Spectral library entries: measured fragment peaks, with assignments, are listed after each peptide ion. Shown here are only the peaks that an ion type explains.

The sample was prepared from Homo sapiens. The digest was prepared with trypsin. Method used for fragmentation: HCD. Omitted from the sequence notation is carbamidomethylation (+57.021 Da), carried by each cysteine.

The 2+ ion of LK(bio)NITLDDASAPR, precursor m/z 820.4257
175.119 7 y1
255.145 4 y2-NH3
272.172 13 y2
343.209 5 y3
430.241 5 y4
451.239 5 b2-NH3
468.264 25 b2
469.223 6 internal K(bio)N
501.278 19 y5
564.296 3 b3-H2O
565.280 4 b3-NH3
582.307 35 b3
616.305 14 y6
667.396 5 a4
695.390 13 b4
731.331 19 y7
763.884 11 y12++
778.427 4 b5-H2O
811.914 6 precursor-NH3++
844.416 20 y8
927.455 2 y9-H2O
945.463 61 y9
1058.548 32 y10
1154.580 3 y11-H2O
1155.565 9 y11-NH3
1172.590 100 y11
1526.753 1 y12
Confidence: 0.90